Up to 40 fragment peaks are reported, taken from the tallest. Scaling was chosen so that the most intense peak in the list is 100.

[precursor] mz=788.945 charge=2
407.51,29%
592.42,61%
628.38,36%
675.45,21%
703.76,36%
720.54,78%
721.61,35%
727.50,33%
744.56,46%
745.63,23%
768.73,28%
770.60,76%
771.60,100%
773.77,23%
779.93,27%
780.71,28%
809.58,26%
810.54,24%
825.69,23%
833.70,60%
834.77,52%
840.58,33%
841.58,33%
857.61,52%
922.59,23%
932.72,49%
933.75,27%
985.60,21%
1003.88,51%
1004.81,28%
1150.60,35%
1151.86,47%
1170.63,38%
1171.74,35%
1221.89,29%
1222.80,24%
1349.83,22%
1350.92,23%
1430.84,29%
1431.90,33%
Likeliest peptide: NIQAFAVLQNAFLK [99%]
Chemical formula: C74H117N19O19
Theoretical neutral mass: 1575.8773 Da
Explained intensity: 56%
Bond coverage: 10 of 13
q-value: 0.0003
Protein match: WD repeat and FYVE domain-containing protein 3 (Wdfy3, Q6VNB8)
Residues: 380-393
Precursor neutral mass: 1575.875 Da
Stretches of unproven order: N1-I2, N10-A11, F12-L13
Assignments:
407.51,y3
592.42,y5
720.54,y6
833.70,y7
932.72,y8
1003.88,y9
1150.60,y10
1221.89,y11
1349.83,y12
675.45,y12++
744.56,b7
857.61,b8
985.60,b9
1170.63,b11
1430.84,b13
628.38,b6-NH3
779.93,parent-H2O++
721.61,y6 M+1
745.63,b7 M+1
933.75,y8 M+1
1004.81,y9 M+1
1222.80,y11 M+1
1350.92,y12 M+1

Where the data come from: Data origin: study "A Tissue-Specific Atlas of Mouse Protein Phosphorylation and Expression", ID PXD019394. Biological source: Mus musculus. Sample conditions: run type: fraction series; material: brain; extract: whole proteome, in-gel tryptic digest; fraction: 1. Protein digestion was performed with trypsin. Run on LTQ Orbitrap, fragmented with CID. Fragment m/z values are accurate only to about 0.5.